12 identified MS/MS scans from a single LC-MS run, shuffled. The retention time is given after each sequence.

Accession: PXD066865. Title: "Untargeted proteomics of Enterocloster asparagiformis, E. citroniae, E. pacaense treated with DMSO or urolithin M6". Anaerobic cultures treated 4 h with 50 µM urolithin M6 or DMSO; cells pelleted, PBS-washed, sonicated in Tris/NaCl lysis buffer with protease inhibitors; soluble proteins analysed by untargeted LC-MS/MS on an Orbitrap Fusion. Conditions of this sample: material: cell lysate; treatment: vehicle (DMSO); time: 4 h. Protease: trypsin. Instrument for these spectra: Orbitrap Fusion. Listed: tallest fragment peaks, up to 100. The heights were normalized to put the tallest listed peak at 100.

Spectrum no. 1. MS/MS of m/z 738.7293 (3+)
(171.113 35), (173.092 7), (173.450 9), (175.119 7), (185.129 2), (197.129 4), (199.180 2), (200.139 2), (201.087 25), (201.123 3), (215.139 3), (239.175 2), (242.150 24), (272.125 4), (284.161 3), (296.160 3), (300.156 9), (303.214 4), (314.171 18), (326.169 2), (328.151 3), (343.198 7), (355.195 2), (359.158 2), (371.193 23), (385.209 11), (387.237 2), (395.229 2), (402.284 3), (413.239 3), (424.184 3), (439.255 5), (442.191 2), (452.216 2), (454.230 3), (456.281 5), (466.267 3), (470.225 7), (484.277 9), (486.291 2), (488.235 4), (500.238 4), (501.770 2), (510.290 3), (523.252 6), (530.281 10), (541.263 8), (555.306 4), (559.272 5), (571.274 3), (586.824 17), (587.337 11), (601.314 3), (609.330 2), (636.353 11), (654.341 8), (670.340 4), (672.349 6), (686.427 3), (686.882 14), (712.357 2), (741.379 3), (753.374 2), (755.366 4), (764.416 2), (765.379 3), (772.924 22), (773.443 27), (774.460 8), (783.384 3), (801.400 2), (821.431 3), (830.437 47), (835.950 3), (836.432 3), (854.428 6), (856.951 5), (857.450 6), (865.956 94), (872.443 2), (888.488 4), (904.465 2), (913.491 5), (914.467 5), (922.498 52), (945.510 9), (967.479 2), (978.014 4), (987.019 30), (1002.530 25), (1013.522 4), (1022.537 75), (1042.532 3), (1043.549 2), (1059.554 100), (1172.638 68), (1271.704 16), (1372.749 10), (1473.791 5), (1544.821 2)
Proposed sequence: AVAELADATTVIGGGDSVNAVKR
Estimated probability: 99%
Peaks accounted for:
b2: 171.113
AT internal: 173.092
y1: 175.119
LA internal: 185.129
AE internal: 201.087
TV internal: 201.123
b3: 242.150
AEL-H2O internal: 296.160
VAE internal: 300.156
y2: 303.214
AEL internal: 314.171
a4: 343.198
ADAT internal: 359.158
b4: 371.193
AELA internal: 385.209
y7++: 387.237
y3: 402.284
VAEL internal: 413.239
a5: 456.281
b5-H2O: 466.267
b5: 484.277
y10++: 501.770
y11++: 530.281
y12++: 586.824
y13++: 636.353
b7: 670.340
y6: 686.427
y14++: 686.882
b8: 741.379
y16-NH3++: 764.416
y16++: 772.924
y17-H2O++: 821.431
y17++: 830.437
y18-H2O++: 856.951
y18-NH3++: 857.450
y18++: 865.956
y8: 888.488
y19-H2O++: 913.491
y19++: 922.498
y9: 945.510
y20-H2O++: 978.014
y20++: 987.019
y10: 1002.530
y21-H2O++: 1013.522
y21++: 1022.537
b11: 1042.532
y11: 1059.554
y12: 1172.638
y13: 1271.704
y14: 1372.749
y15: 1473.791
Elution time: 92.7 minutes

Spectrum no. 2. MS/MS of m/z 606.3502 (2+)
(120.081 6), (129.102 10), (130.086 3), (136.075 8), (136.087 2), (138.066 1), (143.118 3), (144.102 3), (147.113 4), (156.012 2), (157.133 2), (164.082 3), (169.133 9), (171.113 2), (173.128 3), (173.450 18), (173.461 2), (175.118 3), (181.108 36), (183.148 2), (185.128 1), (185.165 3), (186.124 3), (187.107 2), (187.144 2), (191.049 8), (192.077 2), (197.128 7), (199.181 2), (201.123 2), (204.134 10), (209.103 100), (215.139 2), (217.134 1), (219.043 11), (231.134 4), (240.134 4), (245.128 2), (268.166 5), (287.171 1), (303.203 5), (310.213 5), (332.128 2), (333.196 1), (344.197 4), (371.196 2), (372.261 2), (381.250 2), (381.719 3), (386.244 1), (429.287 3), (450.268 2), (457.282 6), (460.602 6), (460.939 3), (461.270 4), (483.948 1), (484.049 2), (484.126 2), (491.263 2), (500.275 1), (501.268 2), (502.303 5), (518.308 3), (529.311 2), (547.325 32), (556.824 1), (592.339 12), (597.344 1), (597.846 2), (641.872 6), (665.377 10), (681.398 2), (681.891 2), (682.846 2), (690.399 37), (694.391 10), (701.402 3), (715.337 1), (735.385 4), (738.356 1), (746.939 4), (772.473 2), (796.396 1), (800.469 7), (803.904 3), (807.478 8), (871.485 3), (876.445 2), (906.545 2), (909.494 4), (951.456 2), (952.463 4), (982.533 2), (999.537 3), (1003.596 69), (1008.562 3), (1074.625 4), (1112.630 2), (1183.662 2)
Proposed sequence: HAPVLFPFVGK
Estimated probability: 99%
Peaks accounted for:
imm F: 120.081
y1-H2O: 129.102
y1-NH3: 130.086
y1: 147.113
PV-CO internal: 169.133
a2: 181.108
y2-H2O: 186.124
y2-NH3: 187.107
PV internal: 197.128
y2: 204.134
b2: 209.103
FP-CO internal: 217.134
FP internal: 245.128
APV internal: 268.166
y3: 303.203
PVL internal: 310.213
b6++: 333.196
PFV internal: 344.197
APVL internal: 381.250
b7++: 381.719
y4: 450.268
PVLF internal: 457.282
FPFV internal: 491.263
y9++: 502.303
b5: 518.308
y10-NH3++: 529.311
y5: 547.325
parent-H2O++: 597.344
b6: 665.377
y6: 694.391
PVLFPF internal: 701.402
y7: 807.478
y8: 906.545
b8: 909.494
y9: 1003.596
b9: 1008.562
y10: 1074.625
Elution time: 102.4 minutes

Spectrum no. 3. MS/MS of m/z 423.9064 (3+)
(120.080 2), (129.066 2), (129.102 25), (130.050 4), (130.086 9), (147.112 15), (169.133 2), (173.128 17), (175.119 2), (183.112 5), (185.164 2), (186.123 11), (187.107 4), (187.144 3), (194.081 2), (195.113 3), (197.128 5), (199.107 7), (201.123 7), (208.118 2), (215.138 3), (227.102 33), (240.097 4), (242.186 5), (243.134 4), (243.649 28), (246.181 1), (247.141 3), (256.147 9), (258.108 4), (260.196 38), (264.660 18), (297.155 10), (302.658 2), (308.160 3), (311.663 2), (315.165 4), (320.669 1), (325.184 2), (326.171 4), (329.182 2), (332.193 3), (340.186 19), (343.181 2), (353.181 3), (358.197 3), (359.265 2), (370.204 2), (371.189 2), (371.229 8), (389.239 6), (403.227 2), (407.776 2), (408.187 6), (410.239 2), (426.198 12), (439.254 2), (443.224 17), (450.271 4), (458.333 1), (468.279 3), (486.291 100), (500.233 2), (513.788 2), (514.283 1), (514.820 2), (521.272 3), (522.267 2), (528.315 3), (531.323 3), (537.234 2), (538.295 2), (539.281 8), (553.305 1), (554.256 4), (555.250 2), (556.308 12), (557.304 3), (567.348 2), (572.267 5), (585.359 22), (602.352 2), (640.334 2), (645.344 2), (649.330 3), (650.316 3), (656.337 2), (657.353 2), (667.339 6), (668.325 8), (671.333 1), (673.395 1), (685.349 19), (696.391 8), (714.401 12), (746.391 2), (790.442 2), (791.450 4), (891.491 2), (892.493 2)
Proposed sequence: GKEQIEVPELK
Estimated probability: 99%
Peaks accounted for:
y1-H2O: 129.102
y1-NH3: 130.086
y1: 147.112
VP-CO internal: 169.133
b2: 186.123
VP internal: 197.128
PE-CO internal: 199.107
IE-CO internal: 215.138
PE internal: 227.102
EQ-H2O internal: 240.097
y2-H2O: 242.186
IE internal: 243.134
y4++: 243.649
EQ internal: 258.108
y2: 260.196
b3-H2O: 297.155
EVP-H2O internal: 308.160
b3: 315.165
EVP internal: 326.171
PEL internal: 340.186
b6++: 343.181
EQI-H2O internal: 353.181
EQI internal: 371.189
y3-H2O: 371.229
y3: 389.239
b4-NH3: 426.198
IEVP internal: 439.254
b4: 443.224
y4-H2O: 468.279
y4: 486.291
EQIE internal: 500.233
a5: 528.315
b5-H2O: 538.295
b5-NH3: 539.281
b5: 556.308
y5-H2O: 567.348
y5: 585.359
a6: 657.353
b6-H2O: 667.339
b6-NH3: 668.325
b6: 685.349
y6-H2O: 696.391
y6: 714.401
Elution time: 69.8 minutes

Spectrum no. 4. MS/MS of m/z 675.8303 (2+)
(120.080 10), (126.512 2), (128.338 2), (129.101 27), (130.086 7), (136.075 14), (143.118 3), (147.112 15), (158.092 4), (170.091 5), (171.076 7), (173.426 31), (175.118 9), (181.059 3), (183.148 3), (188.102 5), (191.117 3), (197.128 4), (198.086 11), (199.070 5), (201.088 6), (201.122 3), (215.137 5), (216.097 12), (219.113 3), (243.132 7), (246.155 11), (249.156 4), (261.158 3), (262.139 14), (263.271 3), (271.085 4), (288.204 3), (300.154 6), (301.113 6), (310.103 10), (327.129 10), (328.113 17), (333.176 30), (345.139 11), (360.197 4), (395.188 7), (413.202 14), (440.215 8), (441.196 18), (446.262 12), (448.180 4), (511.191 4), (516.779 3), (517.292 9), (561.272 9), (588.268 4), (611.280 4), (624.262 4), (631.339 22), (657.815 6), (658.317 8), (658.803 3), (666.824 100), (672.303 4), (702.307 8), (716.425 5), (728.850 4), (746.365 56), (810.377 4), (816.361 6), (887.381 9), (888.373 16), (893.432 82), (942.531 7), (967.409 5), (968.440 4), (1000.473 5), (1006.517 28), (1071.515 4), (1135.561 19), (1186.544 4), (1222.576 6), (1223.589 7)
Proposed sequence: QSELFDNAIADK
Estimated probability: 99%
Peaks accounted for:
imm F: 120.080
y1-H2O: 129.101
y1-NH3: 130.086
y1: 147.112
a2: 188.102
b2-H2O: 198.086
b2-NH3: 199.070
EL-CO internal: 215.137
b2: 216.097
EL internal: 243.132
LF internal: 261.158
y2: 262.139
IAD internal: 300.154
DNA internal: 301.113
b3-H2O: 327.129
b3-NH3: 328.113
y3: 333.176
b3: 345.139
b4-H2O: 440.215
b4-NH3: 441.196
y4: 446.262
FDNA internal: 448.180
y5: 517.292
b5-NH3: 588.268
y6: 631.339
parent-H2O++: 666.824
b6-H2O: 702.307
y7: 746.365
b8-H2O: 887.381
b8-NH3: 888.373
y8: 893.432
b9-H2O: 1000.473
y9: 1006.517
b10-H2O: 1071.515
y10: 1135.561
Elution time: 85.8 minutes

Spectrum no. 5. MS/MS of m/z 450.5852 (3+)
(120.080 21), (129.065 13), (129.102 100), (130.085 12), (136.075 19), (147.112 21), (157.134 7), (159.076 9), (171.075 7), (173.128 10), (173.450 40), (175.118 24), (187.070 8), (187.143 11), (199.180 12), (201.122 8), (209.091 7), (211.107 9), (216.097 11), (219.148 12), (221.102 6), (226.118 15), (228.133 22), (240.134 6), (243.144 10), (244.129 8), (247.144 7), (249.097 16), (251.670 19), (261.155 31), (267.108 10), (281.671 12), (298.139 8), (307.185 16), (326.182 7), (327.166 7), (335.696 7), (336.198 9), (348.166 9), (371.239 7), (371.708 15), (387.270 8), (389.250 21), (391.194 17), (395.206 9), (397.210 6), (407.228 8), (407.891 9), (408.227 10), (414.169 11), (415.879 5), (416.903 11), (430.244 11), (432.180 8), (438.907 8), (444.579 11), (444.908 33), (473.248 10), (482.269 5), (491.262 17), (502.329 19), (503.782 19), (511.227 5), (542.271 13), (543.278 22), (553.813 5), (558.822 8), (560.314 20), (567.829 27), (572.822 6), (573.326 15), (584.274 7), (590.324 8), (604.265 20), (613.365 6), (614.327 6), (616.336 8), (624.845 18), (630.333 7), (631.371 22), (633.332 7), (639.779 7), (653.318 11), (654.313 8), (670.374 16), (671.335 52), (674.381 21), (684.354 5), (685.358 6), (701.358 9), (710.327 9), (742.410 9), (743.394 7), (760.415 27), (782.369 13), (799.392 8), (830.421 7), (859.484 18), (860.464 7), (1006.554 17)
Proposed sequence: TNKFVEELKNK
Estimated probability: 99%
Peaks accounted for:
imm F: 120.080
y1-H2O: 129.102
y1-NH3: 130.085
y1: 147.112
b2: 216.097
y2-H2O: 243.144
y2-NH3: 244.129
y4++: 251.670
y2: 261.155
y5-H2O++: 307.185
b3-H2O: 326.182
b3-NH3: 327.166
y3-H2O: 371.239
y6-H2O++: 371.708
y3: 389.250
y10+++: 416.903
y7++: 430.244
parent-H2O+++: 444.579
parent-NH3+++: 444.908
b4-H2O: 473.248
b4: 491.262
y4: 502.329
y8++: 503.782
y9-H2O++: 558.822
y9++: 567.829
b5: 590.324
y5-H2O: 613.365
y10-NH3++: 616.336
y10++: 624.845
y5: 631.371
b6-H2O: 701.358
y6-H2O: 742.410
y6-NH3: 743.394
y6: 760.415
y7: 859.484
y8: 1006.554
Elution time: 53.0 minutes

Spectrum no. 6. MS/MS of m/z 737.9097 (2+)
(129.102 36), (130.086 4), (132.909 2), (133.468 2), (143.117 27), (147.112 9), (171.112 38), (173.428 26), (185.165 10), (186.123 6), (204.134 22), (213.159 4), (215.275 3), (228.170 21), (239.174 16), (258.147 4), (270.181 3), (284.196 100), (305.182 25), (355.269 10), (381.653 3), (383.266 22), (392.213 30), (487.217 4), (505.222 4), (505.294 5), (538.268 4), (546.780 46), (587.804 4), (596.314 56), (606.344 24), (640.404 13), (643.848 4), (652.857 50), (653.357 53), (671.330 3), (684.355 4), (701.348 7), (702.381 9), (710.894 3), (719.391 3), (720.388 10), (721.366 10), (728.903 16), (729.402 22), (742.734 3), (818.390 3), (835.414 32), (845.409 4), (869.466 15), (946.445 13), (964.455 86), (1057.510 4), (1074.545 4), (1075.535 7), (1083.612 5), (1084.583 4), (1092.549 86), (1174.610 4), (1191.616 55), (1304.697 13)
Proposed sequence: AVIVKENDTLSTGK
Estimated probability: 99%
Peaks accounted for:
y1-H2O: 129.102
y1-NH3: 130.086
a2: 143.117
y1: 147.112
b2: 171.112
VI-CO internal: 185.165
y2-H2O: 186.123
y2: 204.134
VI internal: 213.159
VK internal: 228.170
b3: 284.196
y3: 305.182
a4: 355.269
b4: 383.266
y4: 392.213
KEND internal: 487.217
y5: 505.294
y10-NH3++: 538.268
y10++: 546.780
y11-NH3++: 587.804
y11++: 596.314
y6: 606.344
b6: 640.404
y12-H2O++: 643.848
y12++: 652.857
y12++ isotope: 653.357
y13++: 702.381
y7: 721.366
parent-H2O++: 728.903
parent-NH3++: 729.402
y8-NH3: 818.390
y8: 835.414
b8: 869.466
y9-H2O: 946.445
y9: 964.455
y10-H2O: 1074.545
y10-NH3: 1075.535
b10: 1083.612
y10: 1092.549
y11: 1191.616
y12: 1304.697
Elution time: 51.4 minutes

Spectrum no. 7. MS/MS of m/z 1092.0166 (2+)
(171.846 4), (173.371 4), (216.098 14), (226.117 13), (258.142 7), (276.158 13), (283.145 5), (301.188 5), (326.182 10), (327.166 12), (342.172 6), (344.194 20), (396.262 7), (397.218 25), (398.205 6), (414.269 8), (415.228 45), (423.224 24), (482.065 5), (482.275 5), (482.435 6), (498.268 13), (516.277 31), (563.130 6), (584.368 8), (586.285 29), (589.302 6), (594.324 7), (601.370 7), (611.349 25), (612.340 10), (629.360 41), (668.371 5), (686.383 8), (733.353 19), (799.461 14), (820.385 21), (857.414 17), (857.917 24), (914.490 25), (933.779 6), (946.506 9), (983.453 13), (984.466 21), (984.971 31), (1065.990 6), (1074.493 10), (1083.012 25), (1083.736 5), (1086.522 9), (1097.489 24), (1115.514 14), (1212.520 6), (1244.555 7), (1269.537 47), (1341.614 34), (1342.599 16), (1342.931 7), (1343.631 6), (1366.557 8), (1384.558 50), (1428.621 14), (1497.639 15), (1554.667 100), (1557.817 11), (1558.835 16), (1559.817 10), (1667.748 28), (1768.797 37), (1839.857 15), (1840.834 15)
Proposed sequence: TNKATIGIDGDNYSFYFEK
Estimated probability: 99%
Peaks accounted for:
b2: 216.098
y2-H2O: 258.142
y2: 276.158
KAT internal: 301.188
b3-H2O: 326.182
b3-NH3: 327.166
b3: 344.194
b4-H2O: 397.218
b4-NH3: 398.205
KATI internal: 414.269
b4: 415.228
y3: 423.224
b5-H2O: 498.268
b5: 516.277
y4: 586.285
b6-H2O: 611.349
b6-NH3: 612.340
b6: 629.360
b7-H2O: 668.371
b7: 686.383
y5: 733.353
b8: 799.461
y6: 820.385
b9: 914.490
y7: 983.453
y17++: 984.466
y17++ isotope: 984.971
parent-H2O++: 1083.012
b11: 1086.522
y8: 1097.489
y9: 1212.520
y10: 1269.537
y11-H2O: 1366.557
y11: 1384.558
y12: 1497.639
y13: 1554.667
y14: 1667.748
y15: 1768.797
y16: 1839.857
Elution time: 104.5 minutes

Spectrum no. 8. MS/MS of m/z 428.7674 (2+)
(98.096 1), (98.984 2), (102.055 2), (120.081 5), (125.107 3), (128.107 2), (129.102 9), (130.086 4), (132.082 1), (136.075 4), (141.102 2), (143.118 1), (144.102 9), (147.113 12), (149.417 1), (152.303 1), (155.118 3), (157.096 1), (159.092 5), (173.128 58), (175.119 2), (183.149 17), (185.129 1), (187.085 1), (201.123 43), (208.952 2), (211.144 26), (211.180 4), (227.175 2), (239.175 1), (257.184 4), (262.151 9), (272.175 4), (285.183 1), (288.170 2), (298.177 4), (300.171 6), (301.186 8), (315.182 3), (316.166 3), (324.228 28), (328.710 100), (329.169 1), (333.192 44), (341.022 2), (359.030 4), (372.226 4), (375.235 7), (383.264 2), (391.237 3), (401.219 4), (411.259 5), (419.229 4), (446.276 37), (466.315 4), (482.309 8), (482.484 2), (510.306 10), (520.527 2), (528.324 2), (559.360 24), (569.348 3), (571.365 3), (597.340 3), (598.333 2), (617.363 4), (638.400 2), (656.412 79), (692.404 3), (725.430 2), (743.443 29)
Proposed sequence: ISPLLWK
Estimated probability: 99%
Peaks accounted for:
y1-H2O: 129.102
y1-NH3: 130.086
y1: 147.113
imm W: 159.092
a2: 173.128
PL-CO internal: 183.149
b2: 201.123
PL internal: 211.144
LL internal: 227.175
LW-CO internal: 272.175
b3: 298.177
LW internal: 300.171
y2-H2O: 315.182
y2-NH3: 316.166
PLL internal: 324.228
y5++: 328.710
y2: 333.192
y6++: 372.226
a4: 383.264
b4: 411.259
y3: 446.276
PLLW internal: 510.306
y4: 559.360
y5: 656.412
y6-H2O: 725.430
y6: 743.443
Elution time: 98.2 minutes

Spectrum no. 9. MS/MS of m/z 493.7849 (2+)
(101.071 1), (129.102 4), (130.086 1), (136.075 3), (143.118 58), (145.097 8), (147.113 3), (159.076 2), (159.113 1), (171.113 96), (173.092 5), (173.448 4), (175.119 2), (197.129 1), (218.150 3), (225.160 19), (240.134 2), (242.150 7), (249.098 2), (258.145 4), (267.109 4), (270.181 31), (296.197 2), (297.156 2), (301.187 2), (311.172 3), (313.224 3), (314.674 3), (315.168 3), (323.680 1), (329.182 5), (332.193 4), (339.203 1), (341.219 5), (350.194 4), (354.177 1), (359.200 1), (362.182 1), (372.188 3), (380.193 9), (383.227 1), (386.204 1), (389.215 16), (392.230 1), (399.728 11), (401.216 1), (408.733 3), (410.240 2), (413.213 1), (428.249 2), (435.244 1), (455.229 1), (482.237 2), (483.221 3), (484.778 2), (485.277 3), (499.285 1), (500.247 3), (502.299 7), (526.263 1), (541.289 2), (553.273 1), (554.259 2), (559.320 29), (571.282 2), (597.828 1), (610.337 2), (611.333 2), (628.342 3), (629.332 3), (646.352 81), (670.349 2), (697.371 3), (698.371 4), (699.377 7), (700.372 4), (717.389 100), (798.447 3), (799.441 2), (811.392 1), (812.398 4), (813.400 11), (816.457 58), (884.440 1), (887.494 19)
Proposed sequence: VAVASGLGNAK
Estimated probability: 99%
Peaks accounted for:
y1-H2O: 129.102
y1-NH3: 130.086
a2: 143.118
y1: 147.113
AS internal: 159.076
b2: 171.113
y2: 218.150
VAS-H2O internal: 240.134
AVA internal: 242.150
VAS internal: 258.145
b3: 270.181
a4: 313.224
y7-H2O++: 314.674
y3-NH3: 315.168
y7++: 323.680
AVAS internal: 329.182
y3: 332.193
b4: 341.219
y8-H2O++: 350.194
y8++: 359.200
y4-NH3: 372.188
y4: 389.215
y9-H2O++: 399.728
y9++: 408.733
b5-H2O: 410.240
b5: 428.249
y10-H2O++: 435.244
parent-H2O++: 484.778
b6: 485.277
y5: 502.299
y6: 559.320
y7-H2O: 628.342
y7-NH3: 629.332
y7: 646.352
y8-H2O: 699.377
y8: 717.389
y9-H2O: 798.447
y9: 816.457
y10: 887.494
Elution time: 49.5 minutes

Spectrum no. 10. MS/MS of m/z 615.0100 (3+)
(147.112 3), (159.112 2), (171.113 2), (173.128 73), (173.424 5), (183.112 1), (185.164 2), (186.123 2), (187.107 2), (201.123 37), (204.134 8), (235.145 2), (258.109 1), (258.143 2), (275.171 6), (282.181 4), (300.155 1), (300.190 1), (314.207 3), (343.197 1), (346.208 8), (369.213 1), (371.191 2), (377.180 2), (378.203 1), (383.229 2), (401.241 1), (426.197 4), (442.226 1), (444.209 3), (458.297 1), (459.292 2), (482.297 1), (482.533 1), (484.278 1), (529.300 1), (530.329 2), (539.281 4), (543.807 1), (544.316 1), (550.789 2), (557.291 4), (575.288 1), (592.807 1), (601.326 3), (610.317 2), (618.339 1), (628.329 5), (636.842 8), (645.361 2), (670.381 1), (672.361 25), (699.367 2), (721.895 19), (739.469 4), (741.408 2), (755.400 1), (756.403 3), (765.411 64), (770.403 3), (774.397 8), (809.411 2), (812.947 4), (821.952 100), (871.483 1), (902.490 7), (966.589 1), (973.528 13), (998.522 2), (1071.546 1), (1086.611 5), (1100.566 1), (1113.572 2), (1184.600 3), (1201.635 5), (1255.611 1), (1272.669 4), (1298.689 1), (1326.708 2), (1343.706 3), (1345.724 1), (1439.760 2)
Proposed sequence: TVISVAADIAKEDAIAAGK
Estimated probability: 99%
Peaks accounted for:
y1: 147.112
VA internal: 171.113
a2: 173.128
b2-H2O: 183.112
y2-H2O: 186.123
y2-NH3: 187.107
b2: 201.123
y2: 204.134
AAD internal: 258.109
y3-NH3: 258.143
y3: 275.171
VIS-H2O internal: 282.181
ADI internal: 300.155
VIS internal: 300.190
b3: 314.207
y4: 346.208
AADI internal: 371.191
b4-H2O: 383.229
b4: 401.241
AKED internal: 444.209
y5: 459.292
b5-H2O: 482.297
y6: 530.329
y11++: 543.807
y12-NH3++: 592.807
y12++: 601.326
y7-NH3: 628.329
y13++: 636.842
y7: 645.361
y14++: 672.361
y15++: 721.895
y16++: 765.411
y8: 774.397
y17-H2O++: 812.947
y17++: 821.952
y18++: 871.483
y9: 902.490
y10: 973.528
y11: 1086.611
y12: 1201.635
y13: 1272.669
y14: 1343.706
Elution time: 109.3 minutes

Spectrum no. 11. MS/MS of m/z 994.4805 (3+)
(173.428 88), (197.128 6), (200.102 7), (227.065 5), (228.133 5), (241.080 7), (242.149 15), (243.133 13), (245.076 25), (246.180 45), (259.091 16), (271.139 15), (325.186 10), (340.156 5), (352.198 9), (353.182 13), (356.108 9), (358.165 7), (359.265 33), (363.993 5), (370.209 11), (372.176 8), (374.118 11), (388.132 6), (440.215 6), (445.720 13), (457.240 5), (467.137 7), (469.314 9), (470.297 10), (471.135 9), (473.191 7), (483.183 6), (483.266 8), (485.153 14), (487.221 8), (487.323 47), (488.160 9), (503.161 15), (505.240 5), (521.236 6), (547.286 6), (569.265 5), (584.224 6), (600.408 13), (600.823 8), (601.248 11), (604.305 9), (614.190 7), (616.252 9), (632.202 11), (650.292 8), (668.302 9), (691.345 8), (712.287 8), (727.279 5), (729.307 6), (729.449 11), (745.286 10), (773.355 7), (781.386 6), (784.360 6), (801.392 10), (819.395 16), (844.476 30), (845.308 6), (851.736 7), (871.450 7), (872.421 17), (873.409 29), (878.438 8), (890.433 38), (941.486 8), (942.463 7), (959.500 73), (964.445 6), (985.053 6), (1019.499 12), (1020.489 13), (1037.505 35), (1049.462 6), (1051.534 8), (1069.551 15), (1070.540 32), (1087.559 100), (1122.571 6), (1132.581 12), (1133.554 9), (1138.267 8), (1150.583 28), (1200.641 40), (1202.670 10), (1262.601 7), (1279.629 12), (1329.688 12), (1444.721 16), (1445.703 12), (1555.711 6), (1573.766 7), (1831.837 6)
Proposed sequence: QAAVSFSQAFIEEEDEIQDDEIQIVK
Estimated probability: 99%
Peaks accounted for:
b2: 200.102
ED-H2O internal: 227.065
EE-H2O internal: 241.080
IQ internal: 242.149
IE internal: 243.133
ED internal: 245.076
y2: 246.180
EE internal: 259.091
b3: 271.139
b4-H2O: 352.198
b4-NH3: 353.182
EED-H2O internal: 356.108
y3: 359.265
b4: 370.209
IEE internal: 372.176
EED internal: 374.118
EEE internal: 388.132
b5-NH3: 440.215
b5: 457.240
y4-H2O: 469.314
y4-NH3: 470.297
y4: 487.323
QDDE internal: 488.160
EEED internal: 503.161
y5: 600.408
y10++: 600.823
b6: 604.305
b7: 691.345
y6: 729.449
b8-H2O: 801.392
b8: 819.395
y7: 844.476
b9-H2O: 872.421
b9-NH3: 873.409
b9: 890.433
y8-H2O: 941.486
y8-NH3: 942.463
y8: 959.500
y16-NH3++: 964.445
b10-H2O: 1019.499
b10-NH3: 1020.489
b10: 1037.505
y9-H2O: 1069.551
y9-NH3: 1070.540
y9: 1087.559
b11-H2O: 1132.581
b11-NH3: 1133.554
b11: 1150.583
y10: 1200.641
b12-NH3: 1262.601
b12: 1279.629
y11: 1329.688
y12: 1444.721
y13: 1573.766
y15: 1831.837
Elution time: 145.9 minutes

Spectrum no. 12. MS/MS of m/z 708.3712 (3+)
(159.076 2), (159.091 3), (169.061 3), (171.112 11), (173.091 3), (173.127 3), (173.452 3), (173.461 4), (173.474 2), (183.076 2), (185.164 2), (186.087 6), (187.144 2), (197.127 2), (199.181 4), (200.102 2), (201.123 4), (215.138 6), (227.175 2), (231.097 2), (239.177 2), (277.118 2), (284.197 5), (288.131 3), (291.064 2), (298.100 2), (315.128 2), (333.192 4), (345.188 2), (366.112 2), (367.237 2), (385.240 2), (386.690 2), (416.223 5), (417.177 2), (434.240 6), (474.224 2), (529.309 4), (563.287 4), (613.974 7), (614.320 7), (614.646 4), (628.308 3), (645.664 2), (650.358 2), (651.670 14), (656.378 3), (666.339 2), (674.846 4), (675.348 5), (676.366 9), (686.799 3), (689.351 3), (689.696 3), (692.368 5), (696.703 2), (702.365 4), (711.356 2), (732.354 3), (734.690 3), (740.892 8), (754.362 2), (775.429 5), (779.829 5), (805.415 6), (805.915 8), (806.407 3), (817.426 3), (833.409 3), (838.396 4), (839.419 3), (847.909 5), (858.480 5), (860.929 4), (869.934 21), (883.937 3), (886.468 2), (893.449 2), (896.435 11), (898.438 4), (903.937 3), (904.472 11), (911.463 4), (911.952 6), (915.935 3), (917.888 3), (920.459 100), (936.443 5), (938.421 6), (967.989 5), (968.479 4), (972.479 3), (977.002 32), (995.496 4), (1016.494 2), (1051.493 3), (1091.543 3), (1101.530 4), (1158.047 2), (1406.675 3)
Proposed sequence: GLITEEERYKEVIETWK
Estimated probability: 99%
Peaks accounted for:
imm W: 159.091
b2: 171.112
IT-CO internal: 187.144
IT-H2O internal: 197.127
LI-CO internal: 199.181
IT internal: 215.138
LI internal: 227.175
TE internal: 231.097
b3: 284.197
y2: 333.192
b4-H2O: 367.237
b4: 385.240
y3-H2O: 416.223
ETW internal: 417.177
y3: 434.240
y4: 563.287
y14+++: 613.974
y15+++: 651.670
b11++: 674.846
b11++ isotope: 675.348
y5: 676.366
parent-H2O+++: 702.365
y11++: 740.892
b7-H2O: 754.362
y6: 775.429
y12++: 805.415
y12++ isotope: 805.915
y13-H2O++: 860.929
y13++: 869.934
y7-H2O: 886.468
y7: 904.472
y14-NH3++: 911.952
y14++: 920.459
y15-H2O++: 967.989
y15-NH3++: 968.479
y15++: 977.002
b9: 1091.543
Elution time: 106.7 minutes